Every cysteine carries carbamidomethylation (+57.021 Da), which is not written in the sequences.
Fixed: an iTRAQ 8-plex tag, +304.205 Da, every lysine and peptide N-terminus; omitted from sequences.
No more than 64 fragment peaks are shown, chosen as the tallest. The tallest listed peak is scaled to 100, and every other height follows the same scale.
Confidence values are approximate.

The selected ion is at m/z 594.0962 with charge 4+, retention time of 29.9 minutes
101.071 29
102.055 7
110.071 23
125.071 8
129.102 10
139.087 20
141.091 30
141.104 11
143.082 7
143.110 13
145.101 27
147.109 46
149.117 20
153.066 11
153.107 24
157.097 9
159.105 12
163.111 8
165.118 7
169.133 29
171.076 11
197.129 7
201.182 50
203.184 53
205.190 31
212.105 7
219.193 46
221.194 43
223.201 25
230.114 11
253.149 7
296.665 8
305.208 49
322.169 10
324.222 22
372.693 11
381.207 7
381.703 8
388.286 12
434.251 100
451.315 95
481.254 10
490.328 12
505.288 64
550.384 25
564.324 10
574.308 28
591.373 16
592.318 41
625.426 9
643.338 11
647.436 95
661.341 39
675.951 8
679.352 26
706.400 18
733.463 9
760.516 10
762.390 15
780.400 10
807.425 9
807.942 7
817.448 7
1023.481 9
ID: EASSTQDTGKLPVK 0.99
Chemical formula: C82[13C]21H177N26[15N]3O33
Precursor error: -5.1 ppm
Share of listed intensity explained: 52%
Taxon: Capra hircus
Neutral mass: 2372.356 Da
Peak annotations:
101.071 29 immonium Q
102.055 7 immonium E
110.071 23 ?
125.071 8 ?
129.102 10 ?
139.087 20 ?
141.091 30 ?
141.104 11 ?
143.082 7 ?
143.110 13 ?
145.101 27 ?
147.109 46 ?
149.117 20 ?
153.066 11 ?
153.107 24 ?
157.097 9 ?
159.105 12 ?
163.111 8 ?
165.118 7 ?
169.133 29 ?
171.076 11 ?
197.129 7 ?
201.182 50 ?
203.184 53 ?
205.190 31 ?
212.105 7 ?
219.193 46 ?
221.194 43 ?
223.201 25 ?
230.114 11 ?
253.149 7 ?
296.665 8 ?
305.208 49 cleaved tag
322.169 10 ?
324.222 22 y3^2
372.693 11 ?
381.207 7 ?
381.703 8 ?
388.286 12 ?
434.251 100 b1
451.315 95 y1
481.254 10 ?
490.328 12 internal-GK
505.288 64 b2
550.384 25 y2
564.324 10 a3
574.308 28 b3-18
591.373 16 internal-TGK
592.318 41 b3
625.426 9 y6^2
643.338 11 ?
647.436 95 y3
661.341 39 b4-18
675.951 8 y7^2
679.352 26 b4
706.400 18 internal-DTGK
733.463 9 y8^2
760.516 10 y4
762.390 15 b5-18
780.400 10 b5
807.425 9 b10^2
807.942 7 ?
817.448 7 ?
1023.481 9 b7

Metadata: The sample originates from Capra hircus. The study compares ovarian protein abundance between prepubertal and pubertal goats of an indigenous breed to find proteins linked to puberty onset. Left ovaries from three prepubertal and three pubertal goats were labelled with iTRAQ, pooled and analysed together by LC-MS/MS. Peptides were generated by digestion with trypsin. The instrument used was Q Exactive HF.